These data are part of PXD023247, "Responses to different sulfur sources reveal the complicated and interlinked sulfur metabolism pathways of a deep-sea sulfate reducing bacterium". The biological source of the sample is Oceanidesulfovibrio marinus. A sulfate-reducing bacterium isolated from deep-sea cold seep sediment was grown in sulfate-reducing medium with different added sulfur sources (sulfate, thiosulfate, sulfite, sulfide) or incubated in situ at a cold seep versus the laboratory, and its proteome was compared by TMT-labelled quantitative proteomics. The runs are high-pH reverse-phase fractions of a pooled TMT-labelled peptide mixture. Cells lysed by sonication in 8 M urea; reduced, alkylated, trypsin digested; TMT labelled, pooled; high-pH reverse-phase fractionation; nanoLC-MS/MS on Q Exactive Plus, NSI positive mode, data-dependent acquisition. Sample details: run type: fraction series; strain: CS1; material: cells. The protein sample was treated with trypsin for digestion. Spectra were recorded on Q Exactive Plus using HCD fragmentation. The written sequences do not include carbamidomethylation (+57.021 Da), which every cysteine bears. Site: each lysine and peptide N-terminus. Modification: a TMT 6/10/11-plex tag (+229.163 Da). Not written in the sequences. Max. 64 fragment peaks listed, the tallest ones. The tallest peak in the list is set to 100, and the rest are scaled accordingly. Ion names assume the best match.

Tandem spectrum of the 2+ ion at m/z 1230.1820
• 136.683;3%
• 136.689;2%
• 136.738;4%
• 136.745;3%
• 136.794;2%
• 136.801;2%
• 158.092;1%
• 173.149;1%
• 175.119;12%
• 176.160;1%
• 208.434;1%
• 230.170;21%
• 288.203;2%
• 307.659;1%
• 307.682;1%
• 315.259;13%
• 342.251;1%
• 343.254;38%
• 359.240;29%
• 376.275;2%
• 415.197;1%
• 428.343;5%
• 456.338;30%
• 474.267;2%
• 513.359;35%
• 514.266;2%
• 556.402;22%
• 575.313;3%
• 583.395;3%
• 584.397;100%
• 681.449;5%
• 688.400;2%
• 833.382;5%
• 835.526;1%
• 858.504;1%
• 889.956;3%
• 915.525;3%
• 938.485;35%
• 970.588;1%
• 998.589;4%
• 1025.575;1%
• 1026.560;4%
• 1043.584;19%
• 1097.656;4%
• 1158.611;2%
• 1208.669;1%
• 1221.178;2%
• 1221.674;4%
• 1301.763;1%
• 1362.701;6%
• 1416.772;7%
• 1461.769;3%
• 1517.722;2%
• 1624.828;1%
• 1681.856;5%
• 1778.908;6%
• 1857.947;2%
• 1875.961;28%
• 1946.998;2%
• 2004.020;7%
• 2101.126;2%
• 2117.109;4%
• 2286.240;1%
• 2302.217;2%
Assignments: 175.119: y1, 288.203: y2, 359.240: y3, 474.267: y4, 575.313: y5, 688.400: y6, 858.504: y8, 915.525: y9, 1043.584: y10, 1158.611: y11, 1362.701: y13, 1461.769: y14, 1624.828: y15, 1681.856: y16, 1778.908: y17, 889.956: y17^2+, 1875.961: y18, 938.485: y18^2+, 1946.998: y19, 2004.020: y20, 2117.109: y21, 343.254: b1, 456.338: b2, 513.359: b3, 584.397: b4, 681.449: b5, 835.526: b7, 998.589: b8, 1097.656: b9, 1416.772: b12, 2101.126: b19, 158.092: y1-NH3, 1025.575: y10-H2O, 1026.560: y10-NH3, 1857.947: y18-H2O, 315.259: a1, 428.343: a2, 556.402: a4, 970.588: a8, 1221.178: p-H2O^2+, 1221.674: p-NH3^2+, 415.197: PPGY internal, 514.266: PPGYV internal, 230.170: tag ion
First choice: LIGAPPGYVGFDQGGLLTDAIR (99%)
Monoisotopic mass: 2458.3423 Da
Precursor mass error: +2.9 ppm
Species: Oceanidesulfovibrio marinus
Observed mass: 2458.349 Da
Order not shown by the fragments: G10-F11, G15-L16